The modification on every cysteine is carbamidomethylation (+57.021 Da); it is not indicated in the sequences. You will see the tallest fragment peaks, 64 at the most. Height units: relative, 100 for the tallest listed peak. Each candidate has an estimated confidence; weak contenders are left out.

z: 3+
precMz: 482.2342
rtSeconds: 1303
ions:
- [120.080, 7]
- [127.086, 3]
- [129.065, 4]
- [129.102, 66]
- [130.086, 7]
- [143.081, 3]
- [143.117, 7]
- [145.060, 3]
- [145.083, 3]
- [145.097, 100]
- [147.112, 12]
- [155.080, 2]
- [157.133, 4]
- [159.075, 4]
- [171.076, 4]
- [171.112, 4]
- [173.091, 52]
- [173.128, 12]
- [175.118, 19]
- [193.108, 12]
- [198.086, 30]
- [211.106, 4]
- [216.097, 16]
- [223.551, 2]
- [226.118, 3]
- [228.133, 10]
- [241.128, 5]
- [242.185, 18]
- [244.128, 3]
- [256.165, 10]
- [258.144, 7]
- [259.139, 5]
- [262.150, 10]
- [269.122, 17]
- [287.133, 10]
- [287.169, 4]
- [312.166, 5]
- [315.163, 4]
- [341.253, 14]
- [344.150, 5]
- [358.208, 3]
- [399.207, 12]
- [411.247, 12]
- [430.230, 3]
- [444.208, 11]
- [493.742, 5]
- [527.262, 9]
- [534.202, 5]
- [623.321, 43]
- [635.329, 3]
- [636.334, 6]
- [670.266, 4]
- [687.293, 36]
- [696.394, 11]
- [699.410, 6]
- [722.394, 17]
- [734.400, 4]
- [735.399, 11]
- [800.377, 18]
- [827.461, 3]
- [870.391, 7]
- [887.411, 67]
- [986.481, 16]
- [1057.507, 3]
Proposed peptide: TAAGSAVSICQHSR (confidence 99%)
Calculated monoisotopic mass: 1443.6889 Da
Mass error: -5.6 ppm
Share of listed intensity explained: 58%
Backbone bonds with an ion: 11 of 13
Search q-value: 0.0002
Protein match: Huntingtin (Htt, P42859)
Position in protein: 248-261
What each peak is:
* 129.065 = internal-AG
* 143.081 = internal-AA
* 143.117 = internal-AV-CO
* 145.060 = internal-GS
* 145.097 = a2
* 155.080 = b2-H2O
* 159.075 = internal-SA
* 171.112 = internal-AV
* 173.091 = b2
* 175.118 = y1
* 198.086 = internal-AGS-H2O
* 216.097 = internal-AGS
* 226.118 = b3-H2O
* 244.128 = b3
* 258.144 = internal-SAV
* 262.150 = y2
* 287.133 = internal-AAGS
* 315.163 = internal-GSAV
* 344.150 = y5++
* 399.207 = y3
* 444.208 = y7++
* 493.742 = y8++
* 527.262 = y4
* 670.266 = y5-NH3
* 687.293 = y5
* 800.377 = y6
* 870.391 = y7-NH3
* 887.411 = y7
* 986.481 = y8
* 1057.507 = y9

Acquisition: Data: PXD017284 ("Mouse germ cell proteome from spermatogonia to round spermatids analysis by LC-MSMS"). The sample was taken from Mus musculus. Experimental condition: material: male germ cells; fraction: fraction 3. Protease used: trypsin. Note that the data were acquired on Q Exactive HF with HCD fragmentation.